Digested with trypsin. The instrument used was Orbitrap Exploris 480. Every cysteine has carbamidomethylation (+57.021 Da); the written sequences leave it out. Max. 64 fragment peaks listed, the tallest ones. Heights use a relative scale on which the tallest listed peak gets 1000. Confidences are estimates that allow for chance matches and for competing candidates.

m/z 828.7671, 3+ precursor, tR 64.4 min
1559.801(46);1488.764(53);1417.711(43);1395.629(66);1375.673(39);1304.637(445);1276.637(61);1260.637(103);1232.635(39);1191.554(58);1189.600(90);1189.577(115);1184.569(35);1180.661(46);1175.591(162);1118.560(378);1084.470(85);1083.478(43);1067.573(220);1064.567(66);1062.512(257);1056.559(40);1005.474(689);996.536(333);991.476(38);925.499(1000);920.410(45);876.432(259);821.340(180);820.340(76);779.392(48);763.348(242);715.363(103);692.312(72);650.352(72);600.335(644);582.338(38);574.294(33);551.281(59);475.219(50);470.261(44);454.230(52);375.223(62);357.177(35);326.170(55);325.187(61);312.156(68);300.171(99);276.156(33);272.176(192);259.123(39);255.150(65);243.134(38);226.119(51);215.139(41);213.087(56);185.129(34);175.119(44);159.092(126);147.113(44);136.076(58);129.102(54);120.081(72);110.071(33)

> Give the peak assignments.
y8 925.499
y5 600.335
b13 1304.637
y9 996.536
b11 1062.512
y10 1067.573
a2 272.176
b12 1175.591
imm(W) 159.092
y6 715.363
b2 300.171
internal-PLDPQV 650.352
y3 375.223
a13 1276.637
internal-PQV 325.187
internal-PLDPQ 551.281
internal-DP 213.087
internal-PLD 326.170
y1-H2O 129.102
b15 1488.764
internal-LDPQ 454.230
internal-PQ 226.119
b16 1559.801
y11 1180.661
y1 147.113
b14 1417.711
internal-LE-CO 215.139
internal-LE 243.134
b10 991.476
internal-QVE 357.177
internal-AL 185.129
y2 276.156
imm(H) 110.071

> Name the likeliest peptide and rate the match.
WLPGAHGSGQALELAAPLDPQVEK 0.99

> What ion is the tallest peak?
mz=925.499; ion=y8; description=the last 8 residues (PLDPQVEK), charge 1+

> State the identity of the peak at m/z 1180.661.
The peak at m/z 1180.661 is assigned to y11, which represents the last 11 residues (LAAPLDPQVEK), charge 1+.

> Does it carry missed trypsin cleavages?
It has none.

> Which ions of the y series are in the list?
y1, y2, y3, y5, y6, y8, y9, y10 and y11.